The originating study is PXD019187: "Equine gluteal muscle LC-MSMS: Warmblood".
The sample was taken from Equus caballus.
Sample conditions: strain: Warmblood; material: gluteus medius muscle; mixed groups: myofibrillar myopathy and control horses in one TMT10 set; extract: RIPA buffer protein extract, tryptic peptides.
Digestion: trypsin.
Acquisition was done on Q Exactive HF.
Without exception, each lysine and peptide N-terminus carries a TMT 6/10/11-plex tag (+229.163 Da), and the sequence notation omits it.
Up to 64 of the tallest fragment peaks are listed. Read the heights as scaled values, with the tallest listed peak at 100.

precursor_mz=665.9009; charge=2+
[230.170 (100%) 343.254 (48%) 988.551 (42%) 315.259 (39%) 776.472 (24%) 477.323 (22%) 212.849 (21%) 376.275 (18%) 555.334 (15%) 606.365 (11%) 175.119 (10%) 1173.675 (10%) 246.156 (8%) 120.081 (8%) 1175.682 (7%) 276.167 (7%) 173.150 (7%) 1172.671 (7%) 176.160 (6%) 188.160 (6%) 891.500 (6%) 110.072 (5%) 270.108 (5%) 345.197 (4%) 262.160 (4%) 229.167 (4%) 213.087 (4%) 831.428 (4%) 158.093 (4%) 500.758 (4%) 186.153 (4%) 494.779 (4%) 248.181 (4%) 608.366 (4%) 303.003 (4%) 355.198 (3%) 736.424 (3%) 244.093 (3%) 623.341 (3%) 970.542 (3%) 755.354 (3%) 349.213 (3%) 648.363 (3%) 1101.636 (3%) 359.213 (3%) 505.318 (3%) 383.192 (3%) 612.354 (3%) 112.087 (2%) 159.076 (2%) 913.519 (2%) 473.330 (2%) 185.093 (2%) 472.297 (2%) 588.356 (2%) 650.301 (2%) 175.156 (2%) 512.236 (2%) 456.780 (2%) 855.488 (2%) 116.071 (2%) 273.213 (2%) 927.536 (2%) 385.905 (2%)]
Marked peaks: whole tag = 230.170, b1 = 343.254, y7 = 988.551, a1 = 315.259, y5 = 776.472, y2 = 477.323, y1 = 376.275, b3 = 555.334, y3 = 606.365, y6 = 891.500, internal-PDG = 270.108, internal-PD = 213.087, y7(2+) = 494.779, y7-18 = 970.542, internal-PDGI = 383.192, b4 = 612.354, internal-PD-28 = 185.093, y3-18 = 588.356, internal-PDGIE = 512.236
Proposed peptide: LPDGIETK
Conf.: high
Formula: C54[13C]8H105N11[15N]2O18; Calculated mass: 1329.7910 Da; Explained intensity: 64%; Bond coverage: 7 of 7; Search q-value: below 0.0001; Protein: Heat shock protein beta-3 (HSPB3, F6PKL0); Location: 120-127; Taxon: Equus caballus; Neutral mass: 1329.787 Da; Stretches of unproven order: none